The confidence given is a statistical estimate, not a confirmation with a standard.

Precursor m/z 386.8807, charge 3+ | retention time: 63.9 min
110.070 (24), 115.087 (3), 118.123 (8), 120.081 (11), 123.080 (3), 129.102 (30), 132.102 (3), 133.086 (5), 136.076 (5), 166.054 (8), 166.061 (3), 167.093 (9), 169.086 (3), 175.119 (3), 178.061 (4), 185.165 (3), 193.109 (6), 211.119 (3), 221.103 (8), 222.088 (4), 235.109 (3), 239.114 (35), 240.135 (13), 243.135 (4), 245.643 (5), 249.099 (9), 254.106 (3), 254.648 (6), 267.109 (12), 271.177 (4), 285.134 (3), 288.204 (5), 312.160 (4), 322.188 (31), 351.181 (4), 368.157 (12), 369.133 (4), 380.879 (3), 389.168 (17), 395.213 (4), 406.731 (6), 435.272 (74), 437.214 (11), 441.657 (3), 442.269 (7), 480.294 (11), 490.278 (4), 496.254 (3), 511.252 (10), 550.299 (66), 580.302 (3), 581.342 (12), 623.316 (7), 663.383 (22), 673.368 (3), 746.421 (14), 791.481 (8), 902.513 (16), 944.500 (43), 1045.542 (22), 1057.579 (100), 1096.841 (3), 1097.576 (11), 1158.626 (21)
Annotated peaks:
ion	m/z
y8	1057.579
y3	435.272
y4	550.299
b2	239.114
imm. H	110.070
y5	663.383
parent	1158.626
y7-H2O	902.513
internal-HE	267.109
b3	368.157
imm. F	120.081
internal-HE-H2O	249.099
b2-H2O	221.103
y6	791.481
y2	288.204
y2-NH3	271.177
y1	132.102
parent-H2O^3+	380.879
a2	211.119
b4	496.254
Sequence: THEKLDFRL - high, 99%
Modifications: none
Formula: C52H83N15O15
Precursor mass error: +0.8 ppm
Matched intensity: 54%
Backbone bonds with an ion: 8 of 8
Protein match: AP-3 complex subunit delta-1 (AP3D1, O14617)
Protein positions: 1032-1040
Taxon: Homo sapiens

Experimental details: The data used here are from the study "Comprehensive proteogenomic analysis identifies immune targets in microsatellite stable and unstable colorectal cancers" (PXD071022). Sample source (organism): Homo sapiens. Sample conditions: material: primary tumor tissue (colon); clinical group: colorectal adenocarcinoma; extract: HLA class I peptides (W6/32 immunoprecipitation). The peptides under study were measured in the absence of a protease digestion step. The data come from Orbitrap Ascend.